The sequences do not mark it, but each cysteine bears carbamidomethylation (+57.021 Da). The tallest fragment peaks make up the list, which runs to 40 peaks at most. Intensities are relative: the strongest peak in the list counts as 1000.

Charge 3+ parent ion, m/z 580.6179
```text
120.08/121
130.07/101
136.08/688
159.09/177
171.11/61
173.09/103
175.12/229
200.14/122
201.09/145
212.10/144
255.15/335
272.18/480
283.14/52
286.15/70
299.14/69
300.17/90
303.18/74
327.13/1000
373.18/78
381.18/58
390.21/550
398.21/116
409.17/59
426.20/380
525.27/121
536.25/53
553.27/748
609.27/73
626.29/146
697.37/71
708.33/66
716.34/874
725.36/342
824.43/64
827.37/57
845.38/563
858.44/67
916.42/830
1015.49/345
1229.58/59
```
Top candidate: WLPNDVVAEYYSQR
Conf.: 99%
Other possibilities: nothing close
Modified residues: none; Molecular formula: C80H114N20O24; Error: +0.2 ppm; Cleavages seen: 11 of 13; Neutral mass: 1738.832 Da
Peak identities: 175.12: y1, 303.18: y2, 390.21: y3, 553.27: y4, 716.34: y5, 845.38: y6, 916.42: y7, 1015.49: y8, 1229.58: y10, 300.17: b2, 626.29: b5, 725.36: b6, 824.43: b7, 286.15: y2-NH3, 373.18: y3-NH3, 536.25: y4-NH3, 827.37: y6-H2O, 609.27: b5-NH3, 708.33: b6-NH3, 272.18: a2, 697.37: a6, 171.11: VA internal, 173.09: AE-CO internal, 201.09: AE internal, 212.10: PN internal, 327.13: PND internal, 426.20: PNDV internal, 525.27: PNDVV internal, 136.08: imm. Y, 159.09: imm. W

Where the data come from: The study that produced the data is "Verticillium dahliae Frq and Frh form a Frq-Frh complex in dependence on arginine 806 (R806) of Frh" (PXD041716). The sample derives from Verticillium dahliae JR2. The sample: strain: JR2; material: mycelium; medium: simulated xylem medium; time: 2 days; extract: GFP pull-down eluate. Digest: trypsin. MS instrument: Q Exactive HF. Fragment peaks have been charge-reduced to 1+ wherever their charge could be determined.